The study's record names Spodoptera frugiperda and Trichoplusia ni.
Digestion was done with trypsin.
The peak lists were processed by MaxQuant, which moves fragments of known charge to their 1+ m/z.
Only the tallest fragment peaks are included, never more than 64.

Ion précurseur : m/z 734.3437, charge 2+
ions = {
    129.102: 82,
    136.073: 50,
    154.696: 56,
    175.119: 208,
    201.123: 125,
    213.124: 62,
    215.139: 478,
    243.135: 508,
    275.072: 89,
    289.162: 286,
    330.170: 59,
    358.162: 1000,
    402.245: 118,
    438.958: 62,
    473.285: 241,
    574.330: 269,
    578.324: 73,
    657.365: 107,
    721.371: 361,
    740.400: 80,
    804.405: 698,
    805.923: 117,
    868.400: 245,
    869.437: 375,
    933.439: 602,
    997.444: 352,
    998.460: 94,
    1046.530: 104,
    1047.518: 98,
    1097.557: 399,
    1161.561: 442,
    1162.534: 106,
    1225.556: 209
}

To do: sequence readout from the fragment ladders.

In neutral form, the 2+ precursor at m/z 734.3437 has a mass of 1466.673 Da.

Beginning at water plus a proton (19.018), read the y ions from the C-terminus:
y1 175.119: +156.101 = R
y2 289.162: +114.043 = N
y3 402.245: +113.083 = L/I
y4 473.285: +71.040 = A
y5 574.330: +101.045 = T
y6 721.371: +147.041 = M(+15.99)
y7 868.400: +147.029 = M(+15.99)
y8 997.444: +129.044 = E
y10 1225.556: +228.112 = a gap (could be D + L/I, or E + V, or M + P, in either order)
Between the last y ion and the whole peptide (MH+): 242.12 = a gap (could be E + L/I, or K + N, in either order)

The b ions, taken from the N-terminus, build up from a proton (1.007):
b2 243.135: +242.128 = a gap (could be E + L/I, or K + N, in either order)
b3 358.162: +115.027 = D

Joining the ladders at b 358.162 and y 997.444: 113.08 = L/I

Putting the steps together: [gap 242.128]DLEM(ox)M(ox)TALNR. This is not a full sequence. Mass does not tell L from I, so L stands for either.

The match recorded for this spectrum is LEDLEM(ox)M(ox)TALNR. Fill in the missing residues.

- LE: calculated 242.127, observed 242.128
Calculated mass 1466.675 Da; observed 1466.673 Da.

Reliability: 99%
Explained peaks: 175.119 y1+ | 215.139 a2+ | 243.135 b2+ | 289.162 y2+ | 330.170 a3+ | 358.162 b3+ | 402.245 y3+ | 473.285 y4+ | 574.330 y5+ | 657.365 y6-CH4SO+ | 721.371 y6+ | 804.405 y7-CH4SO+ | 868.400 y7+ | 997.444 y8+ | 1046.530 y9-CH4SO+ | 1161.561 y10-CH4SO+ | 1225.556 y10+